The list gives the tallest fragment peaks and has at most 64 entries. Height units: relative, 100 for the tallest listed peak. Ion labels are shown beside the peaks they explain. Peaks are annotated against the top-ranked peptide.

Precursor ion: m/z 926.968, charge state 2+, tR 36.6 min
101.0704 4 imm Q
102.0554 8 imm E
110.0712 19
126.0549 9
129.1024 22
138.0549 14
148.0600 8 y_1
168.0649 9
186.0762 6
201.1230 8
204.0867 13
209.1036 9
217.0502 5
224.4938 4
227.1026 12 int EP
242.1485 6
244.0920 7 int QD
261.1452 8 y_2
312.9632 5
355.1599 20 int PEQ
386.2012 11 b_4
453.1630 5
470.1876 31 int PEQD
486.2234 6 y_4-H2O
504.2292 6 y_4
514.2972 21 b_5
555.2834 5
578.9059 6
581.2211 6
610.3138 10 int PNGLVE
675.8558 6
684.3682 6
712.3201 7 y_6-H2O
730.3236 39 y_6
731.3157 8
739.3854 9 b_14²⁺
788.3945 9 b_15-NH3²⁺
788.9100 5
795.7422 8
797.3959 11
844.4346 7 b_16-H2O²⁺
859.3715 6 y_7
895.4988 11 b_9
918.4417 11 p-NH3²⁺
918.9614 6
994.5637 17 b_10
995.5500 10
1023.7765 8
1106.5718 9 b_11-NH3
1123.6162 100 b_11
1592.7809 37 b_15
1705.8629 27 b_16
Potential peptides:
1. KAGEKPNGLVEPEQDLE [99%]
Molecular formula: C79H129N21O30
Share of listed intensity explained: 67%
Backbone bonds with an ion: 9 of 16
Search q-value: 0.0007
Taxon: Mus musculus
Order taken from the database: K1-E4, P6-L9, P12-E13

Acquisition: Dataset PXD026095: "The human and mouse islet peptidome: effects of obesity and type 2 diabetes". Organisms in this study: Homo sapiens and Mus musculus. Digestion: none; peptides measured without protease treatment. The measurements were made on Q Exactive.